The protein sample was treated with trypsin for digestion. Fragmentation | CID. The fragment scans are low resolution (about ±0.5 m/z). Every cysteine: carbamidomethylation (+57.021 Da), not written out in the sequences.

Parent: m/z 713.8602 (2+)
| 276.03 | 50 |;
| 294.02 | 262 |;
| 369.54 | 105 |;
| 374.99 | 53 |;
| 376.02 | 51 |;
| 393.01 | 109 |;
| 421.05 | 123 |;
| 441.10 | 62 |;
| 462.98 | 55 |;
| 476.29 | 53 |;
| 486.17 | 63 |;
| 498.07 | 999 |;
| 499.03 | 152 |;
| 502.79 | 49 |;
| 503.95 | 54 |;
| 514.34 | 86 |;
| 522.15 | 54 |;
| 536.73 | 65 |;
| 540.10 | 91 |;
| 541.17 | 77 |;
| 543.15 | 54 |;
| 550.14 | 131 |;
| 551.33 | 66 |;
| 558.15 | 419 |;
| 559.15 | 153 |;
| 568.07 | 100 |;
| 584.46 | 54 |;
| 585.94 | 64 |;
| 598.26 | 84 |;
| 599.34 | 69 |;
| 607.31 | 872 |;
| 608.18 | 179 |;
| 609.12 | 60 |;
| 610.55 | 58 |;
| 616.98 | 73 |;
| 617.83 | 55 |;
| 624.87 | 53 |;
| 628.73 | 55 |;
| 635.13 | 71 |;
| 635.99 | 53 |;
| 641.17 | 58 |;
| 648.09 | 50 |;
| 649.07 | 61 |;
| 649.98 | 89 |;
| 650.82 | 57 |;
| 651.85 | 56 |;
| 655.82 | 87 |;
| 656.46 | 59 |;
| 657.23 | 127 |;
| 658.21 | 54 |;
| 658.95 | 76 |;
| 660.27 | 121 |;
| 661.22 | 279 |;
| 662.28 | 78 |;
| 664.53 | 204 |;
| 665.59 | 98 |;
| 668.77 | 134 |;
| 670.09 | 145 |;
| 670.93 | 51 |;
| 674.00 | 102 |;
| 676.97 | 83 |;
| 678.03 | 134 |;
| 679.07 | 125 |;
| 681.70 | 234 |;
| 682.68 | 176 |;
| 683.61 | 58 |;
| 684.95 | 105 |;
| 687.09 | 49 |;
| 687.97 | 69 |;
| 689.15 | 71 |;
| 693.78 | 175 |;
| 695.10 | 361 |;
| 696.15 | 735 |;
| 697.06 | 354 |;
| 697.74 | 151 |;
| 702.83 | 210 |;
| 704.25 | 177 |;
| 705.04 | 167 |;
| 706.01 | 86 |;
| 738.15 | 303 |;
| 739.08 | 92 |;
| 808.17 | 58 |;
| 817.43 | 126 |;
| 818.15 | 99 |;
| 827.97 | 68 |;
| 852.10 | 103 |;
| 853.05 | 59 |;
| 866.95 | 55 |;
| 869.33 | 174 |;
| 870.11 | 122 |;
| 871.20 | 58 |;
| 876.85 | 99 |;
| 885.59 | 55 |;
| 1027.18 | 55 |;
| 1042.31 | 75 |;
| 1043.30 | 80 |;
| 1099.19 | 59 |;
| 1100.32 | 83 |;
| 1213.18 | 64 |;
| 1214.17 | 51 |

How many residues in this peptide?
Residue count: 14.

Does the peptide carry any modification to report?
No modifications to list.

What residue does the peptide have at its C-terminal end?
Lysine, K.

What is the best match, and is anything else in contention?
* NVGGGPQCVPNVTK (confidence 0.95)

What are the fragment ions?
  558.15 y(5)+
  817.43 y(7)+
  607.31 y(12)++
  869.33 b(9)+
  657.23 y(6)+ or y(13)++
  559.15 y(5)+ M+1

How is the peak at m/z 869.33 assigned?
m/z 869.33 is labelled b(9)+, which refers to the first 9 residues (NVGGGPQCV), charge 1+.

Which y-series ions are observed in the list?
y5, y7 and y12.

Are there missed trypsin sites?
No missed cleavages.

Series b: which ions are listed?
b9.